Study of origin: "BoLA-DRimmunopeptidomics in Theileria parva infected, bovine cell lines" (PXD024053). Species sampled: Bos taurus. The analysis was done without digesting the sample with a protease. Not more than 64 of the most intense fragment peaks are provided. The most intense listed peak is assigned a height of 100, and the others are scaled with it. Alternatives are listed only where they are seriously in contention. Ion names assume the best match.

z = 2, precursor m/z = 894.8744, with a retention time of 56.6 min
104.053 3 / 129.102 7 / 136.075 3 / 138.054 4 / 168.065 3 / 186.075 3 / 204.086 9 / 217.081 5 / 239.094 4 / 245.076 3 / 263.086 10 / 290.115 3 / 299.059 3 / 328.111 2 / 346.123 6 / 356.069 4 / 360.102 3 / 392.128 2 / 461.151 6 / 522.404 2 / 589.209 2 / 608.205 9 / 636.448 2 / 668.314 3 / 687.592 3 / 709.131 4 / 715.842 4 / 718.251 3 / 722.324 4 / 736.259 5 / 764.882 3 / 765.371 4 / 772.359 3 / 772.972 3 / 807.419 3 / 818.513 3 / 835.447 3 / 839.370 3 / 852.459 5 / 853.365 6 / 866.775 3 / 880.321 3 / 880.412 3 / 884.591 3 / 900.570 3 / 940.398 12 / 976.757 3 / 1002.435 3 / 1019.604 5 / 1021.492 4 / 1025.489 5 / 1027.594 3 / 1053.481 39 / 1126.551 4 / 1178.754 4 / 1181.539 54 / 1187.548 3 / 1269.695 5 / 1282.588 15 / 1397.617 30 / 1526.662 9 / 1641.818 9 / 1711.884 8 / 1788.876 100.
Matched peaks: y2 +DE = 263.086, y3 +E = 392.128, y5 +TD = 608.205, y6 +Q = 736.259, b3 +TGM = 290.115, b6 +FER = 722.324, b7 +M = 853.365, b8 +S = 940.398, b9 +L = 1053.481, b10 +Q = 1181.539, b11 +T = 1282.588, b12 +D = 1397.617, b13 +E = 1526.662, y2-H2O = 245.076, y6-H2O = 718.251, a9 = 1025.489, internal-TD = 217.081, internal-TDE-H2O = 328.111, internal-TDE = 346.123, internal-DED = 360.102, internal-TDED = 461.151, M immonium = 104.053
Call: TGMFERMSLQTDEDE (prob. 99%)
Molecular formula: C72H113N19O30S2
Cleavages seen: 9 of 14
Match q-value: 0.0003
Taxon: Bos taurus
Observed mass: 1787.734 Da